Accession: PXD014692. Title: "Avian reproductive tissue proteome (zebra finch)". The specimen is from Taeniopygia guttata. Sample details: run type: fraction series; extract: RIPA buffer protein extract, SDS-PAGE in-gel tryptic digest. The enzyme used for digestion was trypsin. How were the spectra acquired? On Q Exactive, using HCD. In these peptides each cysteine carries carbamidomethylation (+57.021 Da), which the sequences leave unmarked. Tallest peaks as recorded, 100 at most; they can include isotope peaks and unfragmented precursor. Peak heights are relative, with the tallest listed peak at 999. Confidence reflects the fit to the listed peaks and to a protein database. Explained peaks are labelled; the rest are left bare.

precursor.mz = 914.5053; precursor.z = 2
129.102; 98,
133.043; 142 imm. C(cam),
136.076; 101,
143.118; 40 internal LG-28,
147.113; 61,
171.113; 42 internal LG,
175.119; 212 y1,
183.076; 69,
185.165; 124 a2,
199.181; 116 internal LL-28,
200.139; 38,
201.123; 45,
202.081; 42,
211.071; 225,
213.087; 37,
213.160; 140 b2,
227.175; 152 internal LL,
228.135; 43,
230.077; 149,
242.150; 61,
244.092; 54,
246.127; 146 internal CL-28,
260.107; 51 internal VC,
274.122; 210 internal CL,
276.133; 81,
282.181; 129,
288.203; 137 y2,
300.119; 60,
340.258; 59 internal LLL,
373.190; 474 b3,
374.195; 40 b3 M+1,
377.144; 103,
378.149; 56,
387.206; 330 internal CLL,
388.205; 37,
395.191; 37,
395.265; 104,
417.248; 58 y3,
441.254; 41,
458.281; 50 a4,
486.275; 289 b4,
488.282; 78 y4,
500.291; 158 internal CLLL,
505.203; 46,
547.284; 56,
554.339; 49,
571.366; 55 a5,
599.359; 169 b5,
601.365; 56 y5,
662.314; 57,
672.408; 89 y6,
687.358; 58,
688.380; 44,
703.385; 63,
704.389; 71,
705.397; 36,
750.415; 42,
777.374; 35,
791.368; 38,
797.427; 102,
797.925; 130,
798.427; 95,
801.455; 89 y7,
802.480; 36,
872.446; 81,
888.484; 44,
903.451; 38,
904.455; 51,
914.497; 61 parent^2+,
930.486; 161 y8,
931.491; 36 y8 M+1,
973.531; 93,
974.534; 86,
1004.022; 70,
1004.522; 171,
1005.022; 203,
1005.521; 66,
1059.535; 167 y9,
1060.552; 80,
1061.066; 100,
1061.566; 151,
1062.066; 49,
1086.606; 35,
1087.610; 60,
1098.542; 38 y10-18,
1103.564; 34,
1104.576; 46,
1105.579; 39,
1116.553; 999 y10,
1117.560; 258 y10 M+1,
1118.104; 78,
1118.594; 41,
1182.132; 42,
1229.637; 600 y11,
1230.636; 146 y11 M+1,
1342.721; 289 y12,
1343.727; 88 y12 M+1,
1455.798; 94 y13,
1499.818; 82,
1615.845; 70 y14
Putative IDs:
1. IVCLLLGEEEALAEIR [fairly confident, 90%]
Modified residues: only the fixed ones | Molecular formula: C80H138N20O26S | Calculated mass: 1826.9812 Da | Mass error: +8.1 ppm | Backbone bonds with an ion: 14 of 15 | Precursor neutral mass: 1826.996 Da | Order not fixed by the main ion series: I1-V2